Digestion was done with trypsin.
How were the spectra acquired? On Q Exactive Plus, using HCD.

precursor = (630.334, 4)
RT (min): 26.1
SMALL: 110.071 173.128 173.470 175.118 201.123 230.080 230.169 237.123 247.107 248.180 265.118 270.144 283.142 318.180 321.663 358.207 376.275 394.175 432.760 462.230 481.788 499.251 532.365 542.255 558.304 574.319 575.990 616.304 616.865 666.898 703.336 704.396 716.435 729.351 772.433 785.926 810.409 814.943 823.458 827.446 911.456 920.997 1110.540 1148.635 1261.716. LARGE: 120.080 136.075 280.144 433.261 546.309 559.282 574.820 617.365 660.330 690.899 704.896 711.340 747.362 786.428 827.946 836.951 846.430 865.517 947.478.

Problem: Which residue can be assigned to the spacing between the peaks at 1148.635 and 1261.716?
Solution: For a gap of 113.081, the match is leucine or isoleucine (L/I), with residue mass 113.084.

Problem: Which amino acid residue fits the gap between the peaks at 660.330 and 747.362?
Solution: A difference of 87.032 is observed; it matches serine (S), residue mass 87.032.

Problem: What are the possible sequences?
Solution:
* (+229.16)-K(+229.16)YDPEGLFYTVSTPGTER (99%)

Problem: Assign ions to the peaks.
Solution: 120.08 [imm(F)]; 136.08 [imm(Y)]; 173.13 [int(TV-CO)]; 175.12 [y1]; 201.12 [int(TV)]; 230.17 [cleaved tag]; 237.12 [int(YT-CO)]; 247.11 [int(YT-H2O)]; 265.12 [int(YT)]; 280.14 [y5++]; 318.18 [int(GLF)]; 321.66 [y6-H2O++]; 433.26 [b3++]; 462.23 [y4]; 481.79 [b4++]; 542.26 [y5-NH3]; 546.31 [b5++]; 559.28 [y5]; 574.82 [b6++]; 660.33 [y6]; 704.90 [b8++]; 729.35 [y7-H2O]; 747.36 [y7]; 786.43 [b9++]; 827.95 [b10-H2O++]; 836.95 [b10++]; 846.43 [y8]; 865.52 [b3]; 921.00 [b12-H2O++]; 947.48 [y9]; 1110.54 [y10]; 1148.64 [b6]; 1261.72 [b7]

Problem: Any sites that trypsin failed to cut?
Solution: 1, C-terminal to K1.

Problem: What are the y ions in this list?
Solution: y1, y4, y5, y6, y7, y8, y9 and y10.